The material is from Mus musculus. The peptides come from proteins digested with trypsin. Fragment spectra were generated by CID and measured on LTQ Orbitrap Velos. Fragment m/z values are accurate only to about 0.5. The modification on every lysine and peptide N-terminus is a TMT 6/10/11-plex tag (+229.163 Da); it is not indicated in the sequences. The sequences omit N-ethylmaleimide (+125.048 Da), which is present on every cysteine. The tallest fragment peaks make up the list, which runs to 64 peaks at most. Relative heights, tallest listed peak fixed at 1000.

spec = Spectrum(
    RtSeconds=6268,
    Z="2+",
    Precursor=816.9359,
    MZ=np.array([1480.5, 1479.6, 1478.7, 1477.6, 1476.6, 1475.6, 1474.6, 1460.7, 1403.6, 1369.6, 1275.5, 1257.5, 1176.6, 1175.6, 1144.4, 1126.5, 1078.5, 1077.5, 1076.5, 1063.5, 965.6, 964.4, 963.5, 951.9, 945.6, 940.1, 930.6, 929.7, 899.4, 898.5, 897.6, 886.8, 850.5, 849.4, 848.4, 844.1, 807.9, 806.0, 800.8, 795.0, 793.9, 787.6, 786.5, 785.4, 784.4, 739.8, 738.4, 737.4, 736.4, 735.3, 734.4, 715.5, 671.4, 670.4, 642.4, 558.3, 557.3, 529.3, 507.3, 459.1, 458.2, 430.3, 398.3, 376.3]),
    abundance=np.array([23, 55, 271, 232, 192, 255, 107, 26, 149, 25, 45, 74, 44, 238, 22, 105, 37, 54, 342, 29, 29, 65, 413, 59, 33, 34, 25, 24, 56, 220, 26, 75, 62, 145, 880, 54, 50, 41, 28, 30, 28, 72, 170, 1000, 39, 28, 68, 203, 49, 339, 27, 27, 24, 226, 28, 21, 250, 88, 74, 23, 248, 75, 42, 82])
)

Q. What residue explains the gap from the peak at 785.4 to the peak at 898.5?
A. The spacing of 113.1 matches leucine or isoleucine (L/I), whose residue mass is 113.1.

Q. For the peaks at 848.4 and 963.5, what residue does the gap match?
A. The gap is 115.1, which matches aspartate (D), residue mass 115.0.

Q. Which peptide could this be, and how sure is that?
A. CVIDICMK, probability 0.99

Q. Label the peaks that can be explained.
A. 376.3 -> y1; 430.3 -> a1; 458.2 -> b1; 459.1 -> b1 13C; 507.3 -> y2; 529.3 -> a2; 557.3 -> b2; 558.3 -> b2 13C; 642.4 -> a3; 670.4 -> b3; 671.4 -> b3 13C; 735.3 -> y3; 736.4 -> y3 13C; 785.4 -> b4; 786.5 -> b4 13C; 807.9 -> precursor-H2O++; 848.4 -> y4; 849.4 -> y4 13C; 898.5 -> b5; 899.4 -> b5 13C; 963.5 -> y5; 964.4 -> y5 13C; 1076.5 -> y6; 1077.5 -> y6 13C; 1126.5 -> b6; 1175.6 -> y7; 1176.6 -> y7 13C; 1257.5 -> b7

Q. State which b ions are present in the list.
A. b1, b2, b3, b4, b5, b6 and b7.

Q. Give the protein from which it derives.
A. Eukaryotic translation initiation factor 3 subunit D (Eif3d, O70194), residues 493 to 500.